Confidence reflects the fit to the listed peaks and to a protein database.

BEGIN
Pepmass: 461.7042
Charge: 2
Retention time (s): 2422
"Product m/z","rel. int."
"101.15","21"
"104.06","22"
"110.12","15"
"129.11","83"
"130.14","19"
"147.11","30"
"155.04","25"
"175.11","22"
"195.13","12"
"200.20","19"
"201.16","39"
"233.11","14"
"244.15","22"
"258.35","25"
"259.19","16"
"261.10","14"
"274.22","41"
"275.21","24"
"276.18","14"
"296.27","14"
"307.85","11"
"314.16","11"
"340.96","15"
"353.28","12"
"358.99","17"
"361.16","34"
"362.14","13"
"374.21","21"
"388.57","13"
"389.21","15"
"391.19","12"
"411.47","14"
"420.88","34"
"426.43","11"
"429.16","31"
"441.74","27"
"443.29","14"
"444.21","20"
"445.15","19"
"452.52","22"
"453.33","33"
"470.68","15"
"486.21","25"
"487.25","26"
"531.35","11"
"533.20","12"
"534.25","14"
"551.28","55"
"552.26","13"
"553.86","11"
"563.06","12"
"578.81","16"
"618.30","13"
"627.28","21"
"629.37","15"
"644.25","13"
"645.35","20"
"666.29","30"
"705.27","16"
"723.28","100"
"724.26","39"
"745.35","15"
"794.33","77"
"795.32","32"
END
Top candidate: GAAGDW(+3.99)GER, 0.90
PTMs: oxidation to kynurenine on W6
Formula: C37H55N13O15
Precursor mass error: -0.2 ppm
Intensity explained: 38%
Bond coverage: 6 of 8
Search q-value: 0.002
Species: Mus musculus
Measured neutral mass: 921.394 Da
Fragment assignments: 175.11: y(1); 361.16: y(3); 551.28: y(4); 666.29: y(5); 723.28: y(6); 794.33: y(7); 129.11: b(2); 200.20: b(3); 533.20: y(4)-H2O; 705.27: y(6)-H2O; 101.15: a(2); 534.25: y(4)-NH3 or a(6); 552.26: y(4) isotope; 724.26: y(6) isotope; 795.32: y(7) isotope

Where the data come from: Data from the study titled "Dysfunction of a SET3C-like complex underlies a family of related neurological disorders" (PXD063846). The analysed material came from Mus musculus. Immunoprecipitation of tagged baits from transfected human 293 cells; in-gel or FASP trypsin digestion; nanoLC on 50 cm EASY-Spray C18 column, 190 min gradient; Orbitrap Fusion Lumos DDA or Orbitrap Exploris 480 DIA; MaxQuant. Proteins were proteolysed with trypsin. The experiment used HCD for fragmentation. Fragment tolerance: 0.5 m/z.